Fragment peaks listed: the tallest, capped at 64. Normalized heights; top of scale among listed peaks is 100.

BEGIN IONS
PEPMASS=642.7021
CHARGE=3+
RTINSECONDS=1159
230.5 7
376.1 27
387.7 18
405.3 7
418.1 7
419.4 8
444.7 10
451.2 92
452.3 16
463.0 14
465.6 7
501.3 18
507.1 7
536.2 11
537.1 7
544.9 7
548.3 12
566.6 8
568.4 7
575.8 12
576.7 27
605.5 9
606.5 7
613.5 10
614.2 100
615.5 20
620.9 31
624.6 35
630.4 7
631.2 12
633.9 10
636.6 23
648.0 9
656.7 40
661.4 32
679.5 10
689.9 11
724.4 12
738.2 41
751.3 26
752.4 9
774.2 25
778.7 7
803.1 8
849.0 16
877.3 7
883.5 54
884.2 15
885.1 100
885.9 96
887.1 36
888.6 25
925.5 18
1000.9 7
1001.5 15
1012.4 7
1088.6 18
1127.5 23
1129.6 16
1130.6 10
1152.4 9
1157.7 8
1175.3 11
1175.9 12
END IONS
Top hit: (+304.21)-NELINLSSHYK(+304.21)
Match confidence: 0.99
Modifications: an iTRAQ 8-plex tag on the N-terminus and an iTRAQ 8-plex tag on K11
Error: +0.7 ppm
Intensity explained: 45%
Bond coverage: 10 of 10
Protein: Saccharolysin (PRD1, P25375)
Position in protein: 545-555
Organism: Saccharomyces cerevisiae
Observed mass: 1925.084 Da
Stretches of unproven order: none
Peaks accounted for:
614.2,y2+
451.2,y1+
738.2,b10++
656.7,b9++
661.4,b3+
376.1,y3++
576.7,y7++
751.3,y3+
888.6,b5+
1088.6,b7+
925.5,y5+
501.3,b6++
452.3,y1+ isotope
1001.5,b6+
463.0,y5++
548.3,b2+
689.9,y9++
444.7,b5++
648.0,b9-H2O++
1152.4,y7+
752.4,y3+ isotope
1157.7,b8-H2O+
419.4,b1+
544.9,b7++

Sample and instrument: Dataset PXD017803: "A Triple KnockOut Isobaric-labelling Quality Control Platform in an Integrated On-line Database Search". In terms of species, the sample is from Saccharomyces cerevisiae. Digestion protease: trypsin. The technique used to fragment the peptides was CID. Low-resolution MS/MS; allow 0.5 m/z on fragment masses.